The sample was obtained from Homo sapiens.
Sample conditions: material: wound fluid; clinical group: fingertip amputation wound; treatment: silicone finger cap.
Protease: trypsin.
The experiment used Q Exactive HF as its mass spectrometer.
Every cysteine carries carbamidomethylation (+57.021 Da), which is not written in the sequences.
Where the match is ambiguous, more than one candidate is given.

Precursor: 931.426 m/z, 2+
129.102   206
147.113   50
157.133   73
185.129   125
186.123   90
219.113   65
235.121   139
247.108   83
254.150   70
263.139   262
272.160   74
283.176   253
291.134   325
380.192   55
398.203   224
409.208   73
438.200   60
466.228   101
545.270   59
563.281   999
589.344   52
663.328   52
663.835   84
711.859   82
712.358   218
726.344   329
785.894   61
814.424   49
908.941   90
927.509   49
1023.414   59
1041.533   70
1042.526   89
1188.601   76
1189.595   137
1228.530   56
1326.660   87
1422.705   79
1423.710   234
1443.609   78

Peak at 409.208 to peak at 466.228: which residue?
Taking the difference yields 57.020, in agreement with glycine (G), residue mass 57.021.

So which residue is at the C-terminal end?
Phenylalanine, written F.

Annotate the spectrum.
409.208 = y3 +KDF | 466.228 = y4 +G | 563.281 = y5 +P | 726.344 = y6 +Y | 1228.530 = y10 | 1443.609 = y12 +SQ | 185.129 = b2 +IA | 272.160 = b3 +S | 1023.414 = b9 | 545.270 = y5-H2O | 254.150 = b3-H2O | 157.133 = a2 | 283.176 = internal PGK | 398.203 = internal PGKD

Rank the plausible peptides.
IASFSQNCDIYPGKDF (confident, 99%)

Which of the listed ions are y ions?
y3, y4, y5, y6, y10 and y12.

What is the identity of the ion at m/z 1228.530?
The peak at m/z 1228.530 is the ion y10, which here means the last 10 residues (NCDIYPGKDF), charge 1+.

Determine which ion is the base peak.
At m/z 563.281 the ion is y5, which denotes the last 5 residues (PGKDF), charge 1+.